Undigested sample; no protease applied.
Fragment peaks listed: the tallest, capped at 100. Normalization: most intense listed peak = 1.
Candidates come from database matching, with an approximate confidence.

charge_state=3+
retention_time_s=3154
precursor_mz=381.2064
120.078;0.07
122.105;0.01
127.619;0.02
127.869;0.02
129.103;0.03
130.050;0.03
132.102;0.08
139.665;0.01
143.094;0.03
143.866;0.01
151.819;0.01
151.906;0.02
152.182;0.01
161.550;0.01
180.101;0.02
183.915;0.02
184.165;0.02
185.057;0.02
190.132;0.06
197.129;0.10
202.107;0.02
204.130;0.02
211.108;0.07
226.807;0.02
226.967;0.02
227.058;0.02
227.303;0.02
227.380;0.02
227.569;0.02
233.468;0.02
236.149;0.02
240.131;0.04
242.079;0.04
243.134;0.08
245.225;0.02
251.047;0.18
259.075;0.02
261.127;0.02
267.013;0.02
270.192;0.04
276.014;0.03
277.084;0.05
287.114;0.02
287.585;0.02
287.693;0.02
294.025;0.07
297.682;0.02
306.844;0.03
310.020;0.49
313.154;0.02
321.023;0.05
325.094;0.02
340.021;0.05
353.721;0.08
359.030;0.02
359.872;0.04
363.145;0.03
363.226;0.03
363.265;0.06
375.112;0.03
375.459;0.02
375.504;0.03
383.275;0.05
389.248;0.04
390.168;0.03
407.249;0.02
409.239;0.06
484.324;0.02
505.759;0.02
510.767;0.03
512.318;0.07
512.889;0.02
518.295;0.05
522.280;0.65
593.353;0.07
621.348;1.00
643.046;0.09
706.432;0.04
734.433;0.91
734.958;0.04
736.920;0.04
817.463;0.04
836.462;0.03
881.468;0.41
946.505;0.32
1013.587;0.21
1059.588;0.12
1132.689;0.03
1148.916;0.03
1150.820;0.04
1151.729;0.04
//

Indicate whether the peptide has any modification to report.
Yep: oxidation on M7.

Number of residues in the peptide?
It contains 9 residues.

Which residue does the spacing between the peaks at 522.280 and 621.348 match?
A difference of 99.068 is observed; it matches valine (V), residue mass 99.068.

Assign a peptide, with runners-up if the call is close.
  RLHDVLM[Oxidation]EL (confidence 0.99)

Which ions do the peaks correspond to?
621.348 = b5 | 734.433 = b6 | 522.280 = b4 | 881.468 = b7 | 132.102 = y1 | 243.134 = y2-H2O | 593.353 = a5 | 277.084 = int(M[Oxidation]E) | 270.192 = b2 | 359.872 = p-CH4SO+++ | 390.168 = y3-H2O | 407.249 = b3 | 204.130 = b3++ | 505.759 = b8++ | 261.127 = int(LM[Oxidation]) | 259.075 = int(M[Oxidation]E-H2O)

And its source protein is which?
Utrophin (UTRN, P46939), residues 414 to 422.

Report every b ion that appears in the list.
b2, b3, b4, b5, b6, b7 and b8.